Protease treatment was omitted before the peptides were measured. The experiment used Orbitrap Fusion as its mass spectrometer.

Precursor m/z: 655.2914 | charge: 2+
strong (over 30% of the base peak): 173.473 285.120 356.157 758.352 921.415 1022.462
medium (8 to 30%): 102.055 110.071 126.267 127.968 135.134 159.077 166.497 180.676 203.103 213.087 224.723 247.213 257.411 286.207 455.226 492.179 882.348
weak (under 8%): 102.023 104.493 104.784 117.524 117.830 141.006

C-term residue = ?
Glutamate, E.

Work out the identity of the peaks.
{"y2 +HE": 285.12, "y3 +A": 356.16, "y4 +V": 455.23, "y7 +TCV": 758.35, "y8 +Y": 921.42, "y9 +T": 1022.46, "b2 +TG": 159.08, "imm E": 102.06, "imm H": 110.07}

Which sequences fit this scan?
TGETYTCVVAHE
Confidence: confident
Close rivals: none

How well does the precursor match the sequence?
Since the calculated m/z is 655.2901, the error works out to +2.0 ppm.

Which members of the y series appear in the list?
y2, y3, y4, y7, y8 and y9.